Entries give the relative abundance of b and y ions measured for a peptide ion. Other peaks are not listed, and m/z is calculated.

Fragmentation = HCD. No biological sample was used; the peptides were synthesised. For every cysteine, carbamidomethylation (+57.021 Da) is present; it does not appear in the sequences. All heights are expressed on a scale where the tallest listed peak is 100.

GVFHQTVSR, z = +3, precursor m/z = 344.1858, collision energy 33
-----
157.097 ... 9 "b(2)"
175.119 ... 54 "y(1)"
262.151 ... 21 "y(2)"
361.219 ... 12 "y(3)"
364.196 ... 42 "y(6)++"
428.719 ... 2 "b(8)++"
437.730 ... 5 "y(7)++"
462.267 ... 45 "y(4)"
590.326 ... 100 "y(5)"
727.385 ... 7 "y(6)"
-----

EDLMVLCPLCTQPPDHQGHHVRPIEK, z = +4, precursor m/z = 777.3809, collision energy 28
-----
147.113 ... 5 "y(1)"
245.077 ... 35 "b(2)"
358.161 ... 52 "b(3)"
489.201 ... 14 "b(4)"
549.622 ... 5 "y(14)+++"
588.270 ... 23 "b(5)"
592.308 ... 4 "y(15)+++"
669.363 ... 15 "y(11)++"
679.334 ... 9 "y(17)+++"
701.354 ... 11 "b(6)"
749.380 ... 96 "y(19)+++"
775.403 ... 11 "y(13)++"
802.723 ... 68 "y(20)+++"
823.929 ... 100 "y(14)++"
840.418 ... 11 "y(21)+++"
861.384 ... 7 "b(7)"
873.441 ... 11 "y(22)+++"
938.482 ... 19 "y(16)++"
1018.498 ... 30 "y(17)++"
1075.040 ... 9 "y(18)++"
1123.566 ... 54 "y(19)++"
1203.581 ... 9 "y(20)++"
-----

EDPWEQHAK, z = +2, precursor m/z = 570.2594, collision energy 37
-----
147.113 ... 18 "y(1)"
218.150 ... 26 "y(2)"
245.077 ... 13 "b(2)"
342.130 ... 1 "b(3)"
355.209 ... 46 "y(3)"
399.698 ... 6 "y(6)++"
448.225 ... 68 "y(7)++"
483.267 ... 20 "y(4)"
505.738 ... 1 "y(8)++"
528.209 ... 1 "b(4)"
612.310 ... 67 "y(5)"
798.389 ... 100 "y(6)"
895.442 ... 30 "y(7)"
1010.469 ... 1 "y(8)"
-----

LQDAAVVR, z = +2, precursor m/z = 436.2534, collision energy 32
-----
175.119 ... 12 "y(1)"
222.650 ... 1 "y(4)++"
242.150 ... 17 "b(2)"
258.169 ... 1 "y(5)++"
274.187 ... 7 "y(2)"
357.177 ... 10 "b(3)"
373.256 ... 10 "y(3)"
379.711 ... 2 "y(7)++"
444.293 ... 15 "y(4)"
515.330 ... 33 "y(5)"
630.357 ... 100 "y(6)"
758.416 ... 17 "y(7)"
-----

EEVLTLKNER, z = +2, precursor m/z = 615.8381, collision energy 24
-----
175.119 ... 16 "y(1)"
259.092 ... 58 "b(2)"
304.162 ... 4 "y(2)"
330.195 ... 1 "y(5)++"
358.161 ... 54 "b(3)"
380.719 ... 9 "y(6)++"
418.204 ... 27 "y(3)"
437.261 ... 40 "y(7)++"
471.245 ... 12 "b(4)"
486.795 ... 100 "y(8)++"
546.299 ... 43 "y(4)"
551.317 ... 25 "y(9)++"
572.293 ... 11 "b(5)"
659.383 ... 45 "y(5)"
685.377 ... 4 "b(6)"
760.431 ... 91 "y(6)"
813.472 ... 1 "b(7)"
873.515 ... 57 "y(7)"
927.515 ... 1 "b(8)"
972.584 ... 20 "y(8)"
1056.557 ... 7 "b(9)"
-----

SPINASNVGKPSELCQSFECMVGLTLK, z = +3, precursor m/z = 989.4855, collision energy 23
-----
147.113 ... 22 "y(1)"
185.092 ... 27 "b(2)"
260.197 ... 15 "y(2)"
298.176 ... 36 "b(3)"
361.245 ... 46 "y(3)"
412.219 ... 38 "b(4)"
474.329 ... 10 "y(4)"
483.256 ... 56 "b(5)"
531.350 ... 57 "y(5)"
599.304 ... 12 "y(10)++"
641.325 ... 17 "b(13)++"
684.331 ... 20 "b(7)"
697.867 ... 19 "b(14)++"
761.459 ... 15 "y(7)"
777.883 ... 21 "b(15)++"
783.400 ... 54 "b(8)"
786.865 ... 29 "y(13)++"
841.912 ... 15 "b(16)++"
885.428 ... 26 "b(17)++"
921.490 ... 43 "y(8)"
968.516 ... 65 "b(10)"
999.970 ... 87 "y(17)++"
1023.483 ... 28 "b(19)++"
1050.532 ... 59 "y(9)"
1064.018 ... 18 "y(18)++"
1092.529 ... 72 "y(19)++"
1142.063 ... 19 "y(20)++"
1152.601 ... 12 "b(12)"
1197.601 ... 61 "y(10)"
1199.084 ... 25 "y(21)++"
1218.553 ... 16 "b(22)++"
1242.600 ... 100 "y(22)++"
1278.119 ... 33 "y(23)++"
1281.643 ... 12 "b(13)"
1284.633 ... 70 "y(11)"
1335.140 ... 82 "y(24)++"
1391.682 ... 29 "y(25)++"
1410.672 ... 14 "b(26)++"
1412.691 ... 29 "y(12)"
1572.722 ... 21 "y(13)"
-----

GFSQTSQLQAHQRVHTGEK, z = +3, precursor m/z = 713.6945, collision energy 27
-----
205.097 ... 15 "b(2)"
434.225 ... 8 "y(4)"
546.289 ... 6 "y(9)++"
571.283 ... 5 "y(5)"
581.807 ... 7 "y(10)++"
645.837 ... 10 "y(11)++"
702.379 ... 27 "y(12)++"
766.408 ... 12 "y(13)++"
809.924 ... 63 "y(14)++"
860.448 ... 100 "y(15)++"
924.477 ... 25 "y(16)++"
967.993 ... 54 "y(17)++"
996.985 ... 7 "b(18)++"
-----

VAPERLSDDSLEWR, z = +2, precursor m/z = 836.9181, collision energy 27
-----
171.113 ... 5 "b(2)"
175.119 ... 14 "y(1)"
361.198 ... 95 "y(2)"
553.309 ... 8 "b(5)"
638.818 ... 34 "y(10)++"
690.357 ... 100 "y(5)"
751.865 ... 22 "y(12)++"
787.384 ... 5 "y(13)++"
805.384 ... 90 "y(6)"
868.452 ... 93 "b(8)"
983.479 ... 94 "b(9)"
1007.443 ... 6 "y(8)"
1120.527 ... 8 "y(9)"
1183.595 ... 8 "b(11)"
1312.638 ... 85 "b(12)"
1498.717 ... 16 "b(13)"
-----

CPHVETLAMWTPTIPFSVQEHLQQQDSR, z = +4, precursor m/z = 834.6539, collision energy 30
-----
175.119 ... 6 "y(1)"
262.151 ... 18 "y(2)"
395.150 ... 2 "b(3)"
454.718 ... 2 "b(8)++"
566.945 ... 7 "y(14)+++"
613.278 ... 2 "b(10)++"
623.261 ... 3 "b(5)"
633.295 ... 4 "y(5)"
663.802 ... 3 "b(11)++"
670.673 ... 2 "y(17)+++"
684.337 ... 2 "y(11)++"
724.308 ... 3 "b(6)"
727.853 ... 10 "y(12)++"
761.354 ... 9 "y(6)"
801.387 ... 3 "y(13)++"
819.394 ... 3 "b(14)++"
837.392 ... 7 "b(7)"
849.913 ... 100 "y(14)++"
874.438 ... 8 "y(7)"
906.455 ... 14 "y(15)++"
908.429 ... 25 "b(8)"
956.979 ... 7 "y(16)++"
1005.506 ... 50 "y(17)++"
1011.497 ... 11 "y(8)"
1039.470 ... 29 "b(9)"
1056.029 ... 7 "y(18)++"
1140.539 ... 3 "y(9)"
1268.598 ... 7 "y(10)"
1326.597 ... 8 "b(11)"
1698.819 ... 3 "y(14)"
-----

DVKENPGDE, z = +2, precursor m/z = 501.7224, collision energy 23
-----
148.060 ... 68 "y(1)"
215.103 ... 30 "b(2)"
263.087 ... 42 "y(2)"
370.682 ... 9 "b(7)++"
417.162 ... 100 "y(4)"
428.196 ... 7 "b(8)++"
472.240 ... 21 "b(4)"
586.283 ... 90 "b(5)"
740.357 ... 28 "b(7)"
788.342 ... 91 "y(7)"
855.384 ... 54 "b(8)"
-----